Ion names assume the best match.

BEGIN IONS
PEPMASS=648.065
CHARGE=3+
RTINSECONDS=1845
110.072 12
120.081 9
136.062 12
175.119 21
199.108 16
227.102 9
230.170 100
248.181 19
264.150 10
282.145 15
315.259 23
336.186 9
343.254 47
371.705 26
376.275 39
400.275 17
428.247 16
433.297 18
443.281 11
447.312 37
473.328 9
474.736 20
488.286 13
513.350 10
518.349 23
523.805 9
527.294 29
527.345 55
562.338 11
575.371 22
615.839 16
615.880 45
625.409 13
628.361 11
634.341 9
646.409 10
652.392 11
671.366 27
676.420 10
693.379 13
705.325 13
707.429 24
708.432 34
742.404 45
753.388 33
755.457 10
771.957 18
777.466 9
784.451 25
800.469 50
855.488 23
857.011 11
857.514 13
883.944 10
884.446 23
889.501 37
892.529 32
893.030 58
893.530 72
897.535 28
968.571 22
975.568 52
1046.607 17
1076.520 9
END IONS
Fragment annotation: 376.275 (y1 +K[TMT6plex]), 433.297 (y2 +G), 562.338 (y3 +E), 693.379 (y4 +M), 889.501 (y6 +PV), 652.392 (y8++ +GK[TMT6plex]), 771.957 (y11++ +PAA), 800.469 (y12++ +G), 343.254 (b1 +[TMT6plex]-I), 400.275 (b2 +G), 527.345 (b7++), 625.409 (b9++ +PV), 315.259 (a1), 230.170 (tag ion)
Sequence: [TMT6plex]-IGPAAGK[TMT6plex]PVMEGK[TMT6plex] (99%)
Modified residues: a TMT 6/10/11-plex tag on the N-terminus, a TMT 6/10/11-plex tag on K7 and a TMT 6/10/11-plex tag on K13 | Matched intensity: 30% | Measured neutral mass: 1941.173 Da | Order not fixed by the main ion series: P3-A5, G6-K7, P8-V9

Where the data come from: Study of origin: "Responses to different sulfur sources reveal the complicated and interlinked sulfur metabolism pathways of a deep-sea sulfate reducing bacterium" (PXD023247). Sample: Oceanidesulfovibrio marinus. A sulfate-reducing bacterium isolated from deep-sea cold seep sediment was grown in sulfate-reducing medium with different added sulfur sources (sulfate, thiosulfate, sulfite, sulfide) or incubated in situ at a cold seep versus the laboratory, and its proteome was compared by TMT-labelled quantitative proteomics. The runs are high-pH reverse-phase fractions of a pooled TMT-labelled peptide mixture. Digestion: trypsin. The instrument in this experiment was Q Exactive Plus; ions were fragmented by HCD.